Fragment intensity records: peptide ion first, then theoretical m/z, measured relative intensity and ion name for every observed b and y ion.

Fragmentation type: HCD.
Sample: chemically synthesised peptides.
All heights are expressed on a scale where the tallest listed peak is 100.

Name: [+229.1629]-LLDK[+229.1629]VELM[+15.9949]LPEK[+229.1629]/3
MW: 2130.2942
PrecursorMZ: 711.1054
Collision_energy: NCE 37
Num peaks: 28
301.689 9 y3^2+
343.254 15 b1
376.276 24 y1
456.338 8 b2
464.815 15 b4^2+
505.318 7 y2
514.349 17 b5^2+
571.365 37 b3
578.871 62 b6^2+
602.371 100 y3
635.413 41 b7^2+
708.930 30 b8^2+
715.455 21 y4
765.472 12 b9^2+
780.975 9 y9^2+
838.489 3 y10^2+
862.491 5 y5
878.520 2 b11^2+
895.031 5 y11^2+
928.623 3 b4
975.575 3 y6
1027.692 2 b5
1104.617 2 y7
1156.734 5 b6
1269.818 4 b7
1416.854 2 b8
1529.938 1 b9
1756.033 2 b11

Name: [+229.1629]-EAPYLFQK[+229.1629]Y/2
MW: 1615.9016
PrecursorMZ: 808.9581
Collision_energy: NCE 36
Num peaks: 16
359.213 100 b1
430.250 83 b2
527.303 12 b3
539.339 36 y2
594.337 2 y7^2+
667.398 34 y3
690.366 37 b4
718.421 13 b8^2+
803.450 37 b5
814.466 44 y4
927.550 23 y5
950.518 21 b6
1078.577 13 b7
1090.613 9 y6
1187.666 48 y7
1258.703 17 y8

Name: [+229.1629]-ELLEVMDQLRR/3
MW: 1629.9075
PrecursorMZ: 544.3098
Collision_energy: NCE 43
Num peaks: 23
166.114 2 y2^2+
175.119 84 y1
222.656 4 y3^2+
286.685 71 y4^2+
331.220 23 y2
344.198 6 y5^2+
359.213 59 b1
409.719 6 y6^2+
444.304 20 y3
459.253 18 y7^2+
472.297 100 b2
523.774 3 y8^2+
572.363 14 y4
580.316 3 y9^2+
585.381 71 b3
636.858 6 y10^2+
714.424 95 b4
728.905 4 b10^2+
813.492 19 b5
818.430 4 y6
917.499 2 y7
944.532 2 b6
1059.559 5 b7

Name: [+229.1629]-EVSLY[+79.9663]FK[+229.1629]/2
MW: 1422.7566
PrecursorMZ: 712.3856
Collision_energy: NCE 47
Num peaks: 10
359.213 100 b1
376.276 41 y1
458.281 33 b2
523.344 21 y2
545.313 50 b3
658.397 20 b4
766.374 5 y3
879.458 3 y4
901.427 3 b5
966.490 3 y5

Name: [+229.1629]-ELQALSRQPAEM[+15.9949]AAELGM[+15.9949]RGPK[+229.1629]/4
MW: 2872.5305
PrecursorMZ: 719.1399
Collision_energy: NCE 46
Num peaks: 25
237.168 10 y2^2+
343.729 17 y4^2+
359.213 77 b1
376.276 67 y1
472.297 48 b2
473.328 52 y2
502.300 3 y7^2+
514.309 45 b7^2+
530.350 78 y3
541.279 4 y13^3+
578.338 27 b8^2+
600.355 90 b3
602.339 5 y9^2+
626.864 7 b9^2+
662.383 32 b10^2+
671.393 100 b4
711.376 4 y11^2+
726.904 55 b11^2+
784.477 45 b5
800.422 8 b12^2+
835.940 3 b13^2+
871.509 23 b6
992.522 12 b16^2+
1027.610 7 b7
1137.598 6 y19^2+